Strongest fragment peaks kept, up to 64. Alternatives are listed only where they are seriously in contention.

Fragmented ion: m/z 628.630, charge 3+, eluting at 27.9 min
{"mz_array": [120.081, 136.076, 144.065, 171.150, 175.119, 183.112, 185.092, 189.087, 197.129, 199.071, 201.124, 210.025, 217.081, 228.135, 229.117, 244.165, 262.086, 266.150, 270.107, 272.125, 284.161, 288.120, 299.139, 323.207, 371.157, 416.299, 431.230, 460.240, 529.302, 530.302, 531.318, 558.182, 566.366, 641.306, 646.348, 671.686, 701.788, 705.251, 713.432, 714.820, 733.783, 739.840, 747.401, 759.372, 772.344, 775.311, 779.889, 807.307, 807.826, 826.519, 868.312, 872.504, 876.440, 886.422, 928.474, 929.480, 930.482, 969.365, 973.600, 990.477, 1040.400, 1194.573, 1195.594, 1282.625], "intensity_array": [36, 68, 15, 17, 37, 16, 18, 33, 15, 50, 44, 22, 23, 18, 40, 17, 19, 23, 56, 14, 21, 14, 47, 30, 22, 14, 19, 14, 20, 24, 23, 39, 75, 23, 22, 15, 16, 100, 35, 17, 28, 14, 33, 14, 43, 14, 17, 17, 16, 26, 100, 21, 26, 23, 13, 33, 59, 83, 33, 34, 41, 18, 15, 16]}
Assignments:
175.119  y1 +R
416.299  y3 +LK
531.318  y4 +D
646.348  y5 +D
747.401  y6 +T
876.440  y7 +E
990.477  y8 +N
1194.573  y10 +GF
641.306  y11 2+ +S
714.820  y12 2+ +M(ox)
229.117  b2 +ID
201.124  a2
120.081  imm(F)
Potential peptides:
1. IDINM(ox)SGFNETDDLKR | 99%
Modified residues: oxidation on M5
Elemental formula: C78H126N22O30S
Theoretical neutral mass: 1882.8731 Da
Bond coverage: 11 of 15
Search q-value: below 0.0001
Taxon: Homo sapiens
Measured neutral mass: 1882.868 Da
Order not fixed by the main ion series: I1-D2, I3-N4, G7-F8, L14-K15

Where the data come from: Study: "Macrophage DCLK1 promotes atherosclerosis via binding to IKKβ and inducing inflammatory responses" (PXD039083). The sample was taken from Homo sapiens. Lysates of 293T cells transfected with Flag-DCLK1 were immunoprecipitated with anti-Flag antibody or control IgG on Protein A+G agarose; LC-MS/MS on Q Exactive Plus. Experimental condition: strain: HEK293T; material: cell lysate immunoprecipitate; genotype: Flag-DCLK1 overexpression; extract: co-immunoprecipitation. The proteins were cleaved with trypsin. Which instrument and fragmentation? Q Exactive Plus and HCD.